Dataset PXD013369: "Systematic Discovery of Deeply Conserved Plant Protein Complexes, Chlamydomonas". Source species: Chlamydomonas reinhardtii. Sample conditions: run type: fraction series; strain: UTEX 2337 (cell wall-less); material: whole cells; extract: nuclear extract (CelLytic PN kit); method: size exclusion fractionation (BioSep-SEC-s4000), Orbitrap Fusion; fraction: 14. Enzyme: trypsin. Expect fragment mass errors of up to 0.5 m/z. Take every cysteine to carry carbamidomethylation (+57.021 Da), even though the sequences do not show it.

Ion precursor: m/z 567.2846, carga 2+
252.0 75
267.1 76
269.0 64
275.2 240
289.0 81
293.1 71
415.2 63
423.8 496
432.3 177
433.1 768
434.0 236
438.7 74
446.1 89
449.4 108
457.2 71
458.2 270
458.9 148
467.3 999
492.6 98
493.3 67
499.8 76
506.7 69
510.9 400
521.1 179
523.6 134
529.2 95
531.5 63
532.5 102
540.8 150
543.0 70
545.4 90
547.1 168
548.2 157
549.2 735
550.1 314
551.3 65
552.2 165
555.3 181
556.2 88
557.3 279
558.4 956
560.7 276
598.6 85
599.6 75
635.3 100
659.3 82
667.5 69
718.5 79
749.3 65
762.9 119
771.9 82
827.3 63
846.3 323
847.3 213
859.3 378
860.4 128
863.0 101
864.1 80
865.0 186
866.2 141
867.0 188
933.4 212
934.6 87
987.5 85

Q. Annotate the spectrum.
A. y(2) +KK 275.2, y(6) 635.3, y(7) +N 749.3, y(8) +P 846.3, y(8)^2+ 423.8, y(9) +S 933.4, y(9)^2+ 467.3, y(10)^2+ +S 510.9, b(9) 859.3, b(10) +K 987.5, precursor-H2O^2+ 558.4, y(8) isotope 847.3, b(9) isotope 860.4, y(9) isotope 934.6

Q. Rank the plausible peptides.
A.
- LSSPNGGMDKK (very high, 99%)

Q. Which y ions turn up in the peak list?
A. y2, y6, y7, y8, y9 and y10.

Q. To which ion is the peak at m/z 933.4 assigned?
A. For m/z 933.4, the assignment is y(9): the last 9 residues (SPNGGMDKK), charge 1+.